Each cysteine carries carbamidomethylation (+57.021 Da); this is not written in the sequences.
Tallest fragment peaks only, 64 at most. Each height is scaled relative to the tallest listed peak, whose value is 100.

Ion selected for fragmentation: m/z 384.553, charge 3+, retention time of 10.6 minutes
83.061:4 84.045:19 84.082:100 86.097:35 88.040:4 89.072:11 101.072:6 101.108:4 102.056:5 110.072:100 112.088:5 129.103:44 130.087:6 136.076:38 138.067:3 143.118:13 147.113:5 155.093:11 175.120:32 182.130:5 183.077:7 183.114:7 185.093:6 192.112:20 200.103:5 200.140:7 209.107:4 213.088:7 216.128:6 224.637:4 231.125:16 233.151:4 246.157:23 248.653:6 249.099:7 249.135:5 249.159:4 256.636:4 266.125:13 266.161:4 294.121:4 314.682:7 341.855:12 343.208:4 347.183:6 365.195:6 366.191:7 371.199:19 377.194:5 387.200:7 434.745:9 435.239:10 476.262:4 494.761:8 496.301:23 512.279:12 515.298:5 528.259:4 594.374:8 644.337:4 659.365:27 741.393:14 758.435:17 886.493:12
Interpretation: KHQVYLHAR [almost certain]
Modified residues: none
Formula: C52H82N18O12
Calculated mass: 1150.6360 Da
Share of listed intensity explained: 65%
Species: Gibberella zeae
Measured neutral mass: 1150.637 Da
Ion assignments: {"Imm-Q-NH3": 84.05, "Imm-K-NH3": 84.08, "Imm-L/I": 86.10, "Imm-Q": 101.07, "a1": 101.11, "Imm-H": 110.07, "Imm-R-NH3": 112.09, "Imm-Y": 136.08, "y1": 175.12, "y3^2": 192.11, "y2": 246.16, "y4^2": 248.65, "b2-NH3": 249.14, "int HQ": 266.13, "b2": 266.16, "y8^3": 341.86, "int HQV": 365.20, "y3-NH3": 366.19, "b3-NH3": 377.19, "y7-NH3^2": 435.24, "b4-NH3": 476.26, "y4": 496.30, "y8^2": 512.28, "int HQVY": 528.26, "y5": 659.37, "y6": 758.44, "y7": 886.49}

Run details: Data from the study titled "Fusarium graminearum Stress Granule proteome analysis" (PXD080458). Organism: Fusarium graminearum. Sample conditions: extract: stress granule-enriched fraction. Proteolysis: trypsin. Mass spectrometer used: Q Exactive.